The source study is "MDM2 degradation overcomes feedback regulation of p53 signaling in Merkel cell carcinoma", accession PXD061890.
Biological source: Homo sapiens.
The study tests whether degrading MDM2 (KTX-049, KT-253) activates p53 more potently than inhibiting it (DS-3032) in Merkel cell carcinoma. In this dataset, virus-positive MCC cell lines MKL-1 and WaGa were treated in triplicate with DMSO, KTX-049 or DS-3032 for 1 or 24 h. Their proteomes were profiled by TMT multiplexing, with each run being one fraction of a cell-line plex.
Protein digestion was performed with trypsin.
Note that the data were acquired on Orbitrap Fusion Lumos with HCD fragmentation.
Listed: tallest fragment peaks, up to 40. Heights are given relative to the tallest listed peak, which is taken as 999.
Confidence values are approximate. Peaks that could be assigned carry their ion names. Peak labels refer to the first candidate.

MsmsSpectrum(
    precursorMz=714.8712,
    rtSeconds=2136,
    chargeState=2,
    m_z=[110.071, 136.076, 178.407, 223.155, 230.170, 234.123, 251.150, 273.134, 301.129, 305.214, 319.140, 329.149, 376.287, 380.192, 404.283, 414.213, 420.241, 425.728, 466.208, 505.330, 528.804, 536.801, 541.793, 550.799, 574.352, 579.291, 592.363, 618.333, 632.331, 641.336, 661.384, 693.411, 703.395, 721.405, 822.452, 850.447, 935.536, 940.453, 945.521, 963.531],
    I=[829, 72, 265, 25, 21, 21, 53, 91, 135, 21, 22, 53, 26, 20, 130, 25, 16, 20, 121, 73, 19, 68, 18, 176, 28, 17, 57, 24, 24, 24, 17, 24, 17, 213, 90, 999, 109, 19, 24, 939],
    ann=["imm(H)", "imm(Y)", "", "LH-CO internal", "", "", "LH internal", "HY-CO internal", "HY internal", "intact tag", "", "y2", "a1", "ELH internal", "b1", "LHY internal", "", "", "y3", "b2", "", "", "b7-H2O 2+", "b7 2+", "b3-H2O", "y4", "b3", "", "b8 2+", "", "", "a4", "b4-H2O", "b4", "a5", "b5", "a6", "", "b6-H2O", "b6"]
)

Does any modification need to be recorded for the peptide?
Modified: yes (a TMTpro tag on the N-terminus).

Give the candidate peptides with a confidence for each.
1. [TMTpro]-VTSEELHYF 99%

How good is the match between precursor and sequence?
Computed m/z 714.8701, giving +1.5 ppm error.

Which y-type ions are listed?
y2, y3 and y4.